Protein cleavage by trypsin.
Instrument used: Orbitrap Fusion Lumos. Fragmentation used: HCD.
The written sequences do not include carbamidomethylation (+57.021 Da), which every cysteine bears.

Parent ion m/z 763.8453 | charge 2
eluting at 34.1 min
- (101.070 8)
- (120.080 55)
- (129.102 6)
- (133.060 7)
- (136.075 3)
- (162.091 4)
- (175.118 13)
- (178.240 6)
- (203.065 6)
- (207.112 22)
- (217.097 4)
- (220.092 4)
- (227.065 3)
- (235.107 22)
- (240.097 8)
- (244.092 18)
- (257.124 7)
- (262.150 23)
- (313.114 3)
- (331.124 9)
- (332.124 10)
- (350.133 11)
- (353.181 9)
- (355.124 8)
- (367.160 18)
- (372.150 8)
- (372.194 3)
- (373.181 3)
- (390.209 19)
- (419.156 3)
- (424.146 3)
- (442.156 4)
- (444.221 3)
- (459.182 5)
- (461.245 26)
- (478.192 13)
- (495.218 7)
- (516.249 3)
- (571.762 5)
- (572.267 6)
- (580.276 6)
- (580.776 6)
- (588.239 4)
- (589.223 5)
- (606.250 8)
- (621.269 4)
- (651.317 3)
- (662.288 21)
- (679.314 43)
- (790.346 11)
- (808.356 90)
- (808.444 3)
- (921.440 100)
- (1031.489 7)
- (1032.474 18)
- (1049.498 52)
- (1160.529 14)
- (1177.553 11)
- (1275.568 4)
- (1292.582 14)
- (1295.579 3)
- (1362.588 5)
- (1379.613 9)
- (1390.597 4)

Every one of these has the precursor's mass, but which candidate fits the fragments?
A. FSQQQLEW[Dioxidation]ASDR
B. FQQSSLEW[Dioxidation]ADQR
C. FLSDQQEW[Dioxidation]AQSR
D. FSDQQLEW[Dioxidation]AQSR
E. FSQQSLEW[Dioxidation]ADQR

Choice D, FSDQQLEW[Dioxidation]AQSR. Matched b and y ions by option: 4 for A, 2 for B, 7 for C, 15 for D and 4 for E.

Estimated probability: 0.90
Fragment annotation:
y1 +R	175.118
y2 +S	262.150
y3 +Q	390.209
y4 +A	461.245
y5 +W[Dioxidation]	679.314
y6 +E	808.356
y7 +L	921.440
y8 +Q	1049.498
y9 +Q	1177.553
y10 +D	1292.582
y11 +S	1379.613
b2 +FS	235.107
b3 +D	350.133
b4 +Q	478.192
b5 +Q	606.250
y3-H2O	372.194
y3-NH3	373.181
y4-NH3	444.221
y5-NH3	662.288
y6-H2O	790.346
y8-H2O	1031.489
y8-NH3	1032.474
y8-H2O++	516.249
y9-NH3	1160.529
y9-H2O++	580.276
y11-NH3	1362.588
b2-H2O	217.097
b3-H2O	332.124
b5-H2O	588.239
b5-NH3	589.223
a2	207.112
internal-SD	203.065
internal-DQ	244.092
internal-QQ	257.124
internal-SDQ-H2O	313.114
internal-SDQ	331.124
internal-DQQ	372.150
internal-EW[Dioxidation]A	419.156
internal-SDQQ	459.182
imm Q	101.070
imm F	120.080
y9-H2O++ isotope	580.776